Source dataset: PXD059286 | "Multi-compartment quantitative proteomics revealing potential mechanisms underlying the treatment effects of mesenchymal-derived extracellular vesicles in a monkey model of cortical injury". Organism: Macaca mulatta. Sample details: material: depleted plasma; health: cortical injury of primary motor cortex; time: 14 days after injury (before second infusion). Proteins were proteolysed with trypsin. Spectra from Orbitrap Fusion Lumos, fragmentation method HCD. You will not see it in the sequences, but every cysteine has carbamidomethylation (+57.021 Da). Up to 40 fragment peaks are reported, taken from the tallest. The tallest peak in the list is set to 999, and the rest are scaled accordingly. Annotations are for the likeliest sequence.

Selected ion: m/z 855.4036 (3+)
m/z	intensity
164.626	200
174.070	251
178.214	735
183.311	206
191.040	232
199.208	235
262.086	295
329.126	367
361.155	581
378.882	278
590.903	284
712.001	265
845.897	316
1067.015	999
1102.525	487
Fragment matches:
mz,ion
262.086,b2
329.126,internal PAC
361.155,b3
1067.015,y18^2
1102.525,y19^2
Proposed sequence: M[Oxidation]NVAPACLPERDWAESTLMTQK (confidence 60%)
Neutral mass: 2563.189 Da